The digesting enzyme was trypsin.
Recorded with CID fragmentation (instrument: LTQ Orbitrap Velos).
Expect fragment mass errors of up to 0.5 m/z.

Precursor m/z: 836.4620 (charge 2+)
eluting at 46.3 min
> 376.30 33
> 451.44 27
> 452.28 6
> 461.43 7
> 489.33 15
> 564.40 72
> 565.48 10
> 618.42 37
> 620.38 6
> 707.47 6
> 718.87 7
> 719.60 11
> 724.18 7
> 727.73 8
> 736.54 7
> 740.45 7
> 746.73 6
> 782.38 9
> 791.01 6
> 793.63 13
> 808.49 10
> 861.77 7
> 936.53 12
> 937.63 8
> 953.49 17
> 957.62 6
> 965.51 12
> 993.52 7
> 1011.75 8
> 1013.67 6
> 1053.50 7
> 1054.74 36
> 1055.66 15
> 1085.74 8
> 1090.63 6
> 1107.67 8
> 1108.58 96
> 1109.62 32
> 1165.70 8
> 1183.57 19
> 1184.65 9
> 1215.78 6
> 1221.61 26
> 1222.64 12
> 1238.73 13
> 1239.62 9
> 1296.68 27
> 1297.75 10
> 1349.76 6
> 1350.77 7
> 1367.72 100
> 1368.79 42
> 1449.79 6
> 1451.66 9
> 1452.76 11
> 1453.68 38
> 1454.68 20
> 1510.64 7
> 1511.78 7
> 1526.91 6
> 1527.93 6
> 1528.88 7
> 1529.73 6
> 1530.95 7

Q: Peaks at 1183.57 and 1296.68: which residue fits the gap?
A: Subtraction gives 113.11, which matches the residue mass of leucine or isoleucine (L/I) (113.08).

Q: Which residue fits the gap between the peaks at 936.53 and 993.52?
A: The interval measures 56.99 and matches glycine (G), residue mass 57.02.

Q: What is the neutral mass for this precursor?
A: By the relation M = (m/z − 1.00728) × 2, M is 1670.909 Da.

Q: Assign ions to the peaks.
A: {"451.44": "y1", "564.40": "y2", "736.54": "y4", "793.63": "y5", "953.49": "y6", "1054.74": "y7", "1183.57": "y8", "1296.68": "y9", "376.30": "b1", "489.33": "b2", "618.42": "b3", "719.60": "b4", "936.53": "b6", "993.52": "b7", "1108.58": "b8", "1221.61": "b9", "1165.70": "y8-H2O", "1090.63": "b8-H2O", "461.43": "a2", "965.51": "a7", "452.28": "y1 isotope", "565.48": "y2 isotope", "937.63": "b6 isotope", "1055.66": "y7 isotope", "1109.62": "b8 isotope", "1184.65": "y8 isotope", "1222.64": "b9 isotope", "1297.75": "y9 isotope"}

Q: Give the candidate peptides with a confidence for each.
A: [iTRAQ8plex]-ALETC[Carbamidomethyl]GGDLK[iTRAQ8plex]
Posterior probability: 99%
Other contenders: none